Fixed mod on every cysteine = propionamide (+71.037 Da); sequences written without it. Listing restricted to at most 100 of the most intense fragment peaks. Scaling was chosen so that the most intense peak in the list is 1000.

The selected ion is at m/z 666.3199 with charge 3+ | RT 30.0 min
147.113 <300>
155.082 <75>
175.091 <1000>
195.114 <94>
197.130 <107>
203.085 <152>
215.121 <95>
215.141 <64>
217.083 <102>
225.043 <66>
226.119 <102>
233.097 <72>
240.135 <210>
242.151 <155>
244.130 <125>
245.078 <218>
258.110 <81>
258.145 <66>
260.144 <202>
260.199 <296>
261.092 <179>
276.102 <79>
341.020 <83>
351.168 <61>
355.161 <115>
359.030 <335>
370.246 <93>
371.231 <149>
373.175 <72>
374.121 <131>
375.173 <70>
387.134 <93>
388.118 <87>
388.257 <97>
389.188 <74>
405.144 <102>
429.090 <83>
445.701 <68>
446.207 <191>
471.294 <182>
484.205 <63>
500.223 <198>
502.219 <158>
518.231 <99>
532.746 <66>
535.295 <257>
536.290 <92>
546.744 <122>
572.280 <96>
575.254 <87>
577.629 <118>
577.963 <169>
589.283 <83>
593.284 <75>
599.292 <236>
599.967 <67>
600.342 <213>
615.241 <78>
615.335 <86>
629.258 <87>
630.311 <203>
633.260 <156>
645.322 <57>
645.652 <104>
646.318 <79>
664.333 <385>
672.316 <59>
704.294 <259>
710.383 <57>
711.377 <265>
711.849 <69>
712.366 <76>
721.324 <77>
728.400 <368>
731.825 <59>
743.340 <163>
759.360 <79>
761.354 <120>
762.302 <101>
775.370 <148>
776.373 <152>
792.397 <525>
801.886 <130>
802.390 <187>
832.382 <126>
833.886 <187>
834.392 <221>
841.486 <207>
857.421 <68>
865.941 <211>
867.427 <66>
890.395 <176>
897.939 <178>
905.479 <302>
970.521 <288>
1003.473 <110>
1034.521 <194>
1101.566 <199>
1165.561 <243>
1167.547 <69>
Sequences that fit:
#1 AMKDEEKMELQEM[Oxidation]QLK - 0.50
#2 AMKDEEKMEIQEM[Oxidation]QLK - 0.50
I/L variants: identical fragment masses.
Observed mass: 1995.938 Da
Peak annotations for the first candidate: 175.09 is a2, 792.40 is y6, 664.33 is y5, 728.40 is y6-64, 905.48 is y7, 147.11 is y1, 260.20 is y2, 970.52 is y8-64, 704.29 is b6, 535.30 is y4, 1165.56 is y9, 834.39 is y13^2+ 13C, 865.94 is y14-64^2+, 1101.57 is y9-64, 1034.52 is y8, 446.21 is b4, 833.89 is y13^2+, 802.39 is y13-64^2+ 13C, 471.29 is y4-64, 897.94 is y14^2+, 502.22 is int(KDEE), 776.37 is y12^2+, 203.09 is b2, 371.23 is y3-17, 775.37 is y6-17, 374.12 is int(DEE), 801.89 is y13-64^2+, 832.38 is b7, 546.74 is b9^2+, 355.16 is int(KDE-18), 405.14 is int(QEM[Oxidation]), 518.23 is int(EEKM), 388.26 is y3, 370.25 is y3-18, 387.13 is int(QEM[Oxidation]-18), 575.25 is b5, 646.32 is y5-18, 389.19 is int(EKM), 373.18 is int(KDE), 375.17 is int(MKD), 711.85 is y11^2+, 731.83 is b12^2+

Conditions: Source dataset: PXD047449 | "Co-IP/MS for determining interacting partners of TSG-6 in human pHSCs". This sample is of Homo sapiens origin. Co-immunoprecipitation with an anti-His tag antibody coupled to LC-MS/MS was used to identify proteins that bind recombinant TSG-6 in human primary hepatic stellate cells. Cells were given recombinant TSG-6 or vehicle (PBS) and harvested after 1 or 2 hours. Sample details: material: primary hepatic stellate cells; treatment: vehicle (PBS); time: 2 h; extract: anti-His tag co-immunoprecipitation. The digesting enzyme was trypsin. MS/MS on Orbitrap Fusion, fragmentation by HCD.